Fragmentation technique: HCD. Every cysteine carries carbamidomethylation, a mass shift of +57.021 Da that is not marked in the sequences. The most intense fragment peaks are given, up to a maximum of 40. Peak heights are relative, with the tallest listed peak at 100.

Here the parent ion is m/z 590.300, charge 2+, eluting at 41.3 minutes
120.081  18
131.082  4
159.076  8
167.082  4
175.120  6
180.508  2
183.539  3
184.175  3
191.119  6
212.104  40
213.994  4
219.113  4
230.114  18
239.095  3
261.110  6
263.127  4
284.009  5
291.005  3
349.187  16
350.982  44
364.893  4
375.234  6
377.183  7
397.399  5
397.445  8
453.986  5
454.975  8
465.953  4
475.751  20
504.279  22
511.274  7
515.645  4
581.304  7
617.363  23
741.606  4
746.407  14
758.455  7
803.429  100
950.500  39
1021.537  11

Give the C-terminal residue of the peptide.
Arginine, symbol R.

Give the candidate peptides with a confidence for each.
ASAFGEIETVR (fairly high, 90%)

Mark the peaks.
* 175.120 = y1 +R
* 375.234 = y3 +TV
* 504.279 = y4 +E
* 617.363 = y5 +I
* 746.407 = y6 +E
* 803.429 = y7 +G
* 950.500 = y8 +F
* 475.751 = y8²⁺
* 1021.537 = y9 +A
* 511.274 = y9²⁺
* 159.076 = b2 +AS
* 230.114 = b3 +A
* 377.183 = b4 +F
* 212.104 = b3-H2O
* 131.082 = a2
* 349.187 = a4
* 581.304 = precursor-H2O²⁺
* 191.119 = int. AF-CO
* 219.113 = int. AF
* 120.081 = Imm-F

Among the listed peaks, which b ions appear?
b2, b3 and b4.